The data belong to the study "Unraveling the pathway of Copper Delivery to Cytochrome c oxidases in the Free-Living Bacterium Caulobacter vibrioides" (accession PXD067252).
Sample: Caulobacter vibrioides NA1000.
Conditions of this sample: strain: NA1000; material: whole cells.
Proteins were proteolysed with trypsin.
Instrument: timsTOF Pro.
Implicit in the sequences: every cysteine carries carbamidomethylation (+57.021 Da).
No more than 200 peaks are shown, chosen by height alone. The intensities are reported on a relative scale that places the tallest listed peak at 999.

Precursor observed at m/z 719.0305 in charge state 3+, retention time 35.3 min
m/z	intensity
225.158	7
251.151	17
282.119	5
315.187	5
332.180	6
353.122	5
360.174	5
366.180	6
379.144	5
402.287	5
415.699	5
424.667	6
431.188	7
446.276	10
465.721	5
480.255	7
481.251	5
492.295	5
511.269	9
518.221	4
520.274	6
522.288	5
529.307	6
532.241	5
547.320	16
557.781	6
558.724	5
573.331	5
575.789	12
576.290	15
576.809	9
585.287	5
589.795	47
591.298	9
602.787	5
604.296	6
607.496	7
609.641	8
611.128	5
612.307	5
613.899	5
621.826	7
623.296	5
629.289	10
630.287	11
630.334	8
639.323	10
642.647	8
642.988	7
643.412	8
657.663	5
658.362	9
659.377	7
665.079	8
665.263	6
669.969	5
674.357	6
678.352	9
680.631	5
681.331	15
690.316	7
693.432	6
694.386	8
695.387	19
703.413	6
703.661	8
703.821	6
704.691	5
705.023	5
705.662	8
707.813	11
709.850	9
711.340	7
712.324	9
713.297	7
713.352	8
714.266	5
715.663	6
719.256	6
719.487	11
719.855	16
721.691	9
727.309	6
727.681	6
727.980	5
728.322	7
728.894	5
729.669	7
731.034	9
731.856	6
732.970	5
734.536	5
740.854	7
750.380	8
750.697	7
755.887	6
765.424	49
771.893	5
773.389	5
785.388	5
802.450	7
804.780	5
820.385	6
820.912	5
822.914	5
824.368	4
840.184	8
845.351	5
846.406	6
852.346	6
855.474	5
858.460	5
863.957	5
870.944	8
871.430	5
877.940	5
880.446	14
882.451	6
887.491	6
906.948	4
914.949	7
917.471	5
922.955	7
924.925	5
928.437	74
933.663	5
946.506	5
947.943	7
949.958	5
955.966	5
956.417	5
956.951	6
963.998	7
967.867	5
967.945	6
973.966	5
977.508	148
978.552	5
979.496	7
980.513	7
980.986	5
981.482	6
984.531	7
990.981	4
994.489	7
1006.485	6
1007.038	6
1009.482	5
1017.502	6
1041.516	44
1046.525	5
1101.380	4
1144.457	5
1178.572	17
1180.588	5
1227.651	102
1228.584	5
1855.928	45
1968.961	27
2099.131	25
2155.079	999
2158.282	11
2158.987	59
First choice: IADERDLDLHPDAFTAVTR [90%]
Elemental formula: C93H147N27O32
Mass error: -0.4 ppm
Bonds covered: 11 of 18
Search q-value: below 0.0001
From protein: Bifunctional uridylyltransferase/uridylyl-removing enzyme (glnD, B8GWX0)
Location: 412-430
Taxon: Caulobacter vibrioides
Order not shown by the fragments: I1-D3, R5-D8, A16-T18
Matched peaks: 366.180 DLH internal, 446.276 y4, 480.255 y9-18^2, 529.307 y5-18, 532.241 PDAFT internal, 547.320 y5, 557.781 y10^2, 589.795 b10^2, 694.386 y6, 713.352 precursor-17^3, 765.424 y7, 846.406 b15-18^2, 863.957 y15^2, 880.446 y8, 928.437 b8, 977.508 y9, 990.981 b18^2, 1041.516 b9, 1178.572 b10, 1227.651 y11, 1855.928 y16, 2155.079 precursor